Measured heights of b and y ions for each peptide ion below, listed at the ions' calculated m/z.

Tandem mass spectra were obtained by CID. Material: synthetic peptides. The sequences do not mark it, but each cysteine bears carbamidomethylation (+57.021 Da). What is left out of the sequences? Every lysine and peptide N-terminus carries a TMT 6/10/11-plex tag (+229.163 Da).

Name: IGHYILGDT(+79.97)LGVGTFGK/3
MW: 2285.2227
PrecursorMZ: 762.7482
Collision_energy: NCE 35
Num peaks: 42
343.25 7 b1
350.70 4 b4++
376.28 23 y1
400.28 7 b2
407.24 9 b5++
419.26 1 y6++
433.30 38 y2
447.77 7 y7++
463.79 6 b6++
492.30 7 b7++
504.31 4 y8++
537.33 8 b3
549.81 13 b8++
580.37 39 y3
594.82 5 y9++
640.32 9 b9++
652.33 4 y10++
680.84 8 y11++
681.41 27 y4
696.86 14 b10++
700.40 65 b4
725.37 100 b11++
737.38 23 y12++
738.43 95 y5
774.90 48 b12++
803.42 28 b13++
813.48 23 b5
837.50 19 y6
853.94 7 b14++
875.45 5 y14++
894.52 43 y7
926.57 21 b6
927.47 35 b15++
943.98 5 y15++
955.98 11 b16++
972.50 8 y16++
983.59 6 b7
1007.61 5 y8
1098.61 5 b8
1188.62 2 y9
1360.67 2 y11
1449.73 1 b11

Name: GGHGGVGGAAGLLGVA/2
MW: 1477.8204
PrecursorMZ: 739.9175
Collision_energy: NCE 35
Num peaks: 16
404.72 1 b8++
440.24 3 b9++
475.75 4 b10++
481.27 2 b3
504.26 25 b11++
560.81 46 b12++
617.35 41 b13++
645.86 100 b14++
694.38 7 b6
695.39 64 b15++
751.40 1 b7
879.46 3 b9
950.50 5 b10
998.56 1 y13
1007.52 1 b11
1120.61 4 b12

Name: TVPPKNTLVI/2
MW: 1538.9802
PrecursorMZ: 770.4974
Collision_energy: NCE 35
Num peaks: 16
331.22 20 b1
430.29 37 b2
491.33 4 b5++
548.35 8 b6++
555.86 16 y8++
598.87 25 b7++
605.39 2 y9++
624.39 4 b4
655.42 94 b8++
704.95 100 b9++
916.60 3 y6
981.65 1 b5
1013.66 6 y7
1110.71 86 y8
1209.78 9 y9
1309.82 1 b8

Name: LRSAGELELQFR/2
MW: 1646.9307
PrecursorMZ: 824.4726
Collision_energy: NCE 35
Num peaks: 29
322.19 4 y2
343.25 9 b1
422.25 6 b6++
450.25 6 y3
467.75 1 y7++
478.79 6 b7++
499.36 14 b2
543.31 32 b8++
563.33 100 y4
586.39 7 b3
599.85 17 b9++
653.35 10 y11++
657.42 6 b4
663.88 90 b10++
692.37 14 y5
714.45 13 b5
737.42 39 b11++
805.46 59 y6
843.49 46 b6
934.50 3 y7
956.57 13 b7
991.52 10 y8
1062.56 22 y9
1085.62 91 b8
1149.59 54 y10
1198.70 20 b9
1305.69 1 y11
1326.76 22 b10
1473.83 32 b11

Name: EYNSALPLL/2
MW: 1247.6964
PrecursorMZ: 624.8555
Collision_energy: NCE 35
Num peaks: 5
245.19 2 y2
342.24 57 y3
455.32 4 y4
794.39 5 b5
907.47 100 b6

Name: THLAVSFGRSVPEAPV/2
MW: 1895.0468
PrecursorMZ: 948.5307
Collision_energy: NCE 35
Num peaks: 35
286.18 1 y3
331.22 4 b1
468.28 8 b2
512.27 9 y5
573.30 1 y11++
581.36 13 b3
599.85 6 b9++
611.34 1 y6
622.84 1 y12++
643.36 10 b10++
652.40 16 b4
692.90 18 b11++
714.90 1 y14++
741.42 5 b12++
751.47 16 b5
783.43 3 y15++
805.95 69 b13++
838.50 5 b6
841.46 100 b14++
854.47 8 y8
889.99 28 b15++
911.49 12 y9
985.57 3 b7
1042.59 3 b8
1058.56 6 y10
1145.59 22 y11
1198.69 3 b9
1244.66 15 y12
1285.72 3 b10
1315.70 20 y13
1384.79 29 b11
1428.78 9 y14
1565.84 7 y15
1610.89 2 b13
1681.92 5 b14